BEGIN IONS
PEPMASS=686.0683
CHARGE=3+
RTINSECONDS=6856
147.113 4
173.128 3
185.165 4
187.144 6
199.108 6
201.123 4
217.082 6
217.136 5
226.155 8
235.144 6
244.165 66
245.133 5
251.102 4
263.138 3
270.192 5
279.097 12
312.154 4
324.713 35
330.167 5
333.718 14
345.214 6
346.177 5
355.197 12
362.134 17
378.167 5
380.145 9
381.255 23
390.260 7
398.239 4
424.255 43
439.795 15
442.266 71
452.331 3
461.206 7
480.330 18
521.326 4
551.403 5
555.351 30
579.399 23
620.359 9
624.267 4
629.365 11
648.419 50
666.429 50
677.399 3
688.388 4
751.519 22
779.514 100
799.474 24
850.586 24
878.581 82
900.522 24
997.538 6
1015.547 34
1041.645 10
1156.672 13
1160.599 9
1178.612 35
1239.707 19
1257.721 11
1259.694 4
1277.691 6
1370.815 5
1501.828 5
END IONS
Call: RLPIVSLVYDTLMIPTPK, high
Modified residues: none | Formula: C96H162N22O25S | Precursor error: +1.4 ppm | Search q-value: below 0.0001 | Protein's organism: Paracoccus denitrificans | Residues the ladder does not order: R1-L2, P3-I4
Explained peaks: y1 147.113, internal SL-CO 173.128, internal PT 199.108, internal SL 201.123, internal DT 217.082, internal LM-CO 217.136, y2-H2O 226.155, internal VY-CO 235.144, y2 244.165, internal LM 245.133, internal YD-CO 251.102, internal VY 263.138, b2 270.192, internal YD 279.097, internal DTL-H2O 312.154, b6-H2O(2+) 324.713, internal DTL 330.167, b6(2+) 333.718, y3 345.214, internal TLM 346.177, internal YDT-H2O 362.134, internal VYD 378.167, internal YDT 380.145, b7-H2O(2+) 381.255, b7(2+) 390.260, y4-H2O 424.255, b8(2+) 439.795, y4 442.266, a4 452.331, internal DTLM 461.206, b4 480.330, b9(2+) 521.326, a5 551.403, y5 555.351, b5 579.399, b11-H2O(2+) 620.359, b11(2+) 629.365, b6-H2O 648.419, b6 666.429, b12-NH3(2+) 677.399, a7 751.519, b7 779.514, y7 799.474, a8 850.586, b8 878.581, y8 900.522, y9-H2O 997.538, y9 1015.547, b9 1041.645, b10 1156.672, y10-H2O 1160.599, y10 1178.612, b11-H2O 1239.707, b11 1257.721, y11 1277.691, b12 1370.815

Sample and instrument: Species: Paracoccus denitrificans SD1. The sample: material: cells. The proteins underwent trypsin digestion. Mass spectrometer: Orbitrap Exploris 480. Fragmentation method: HCD.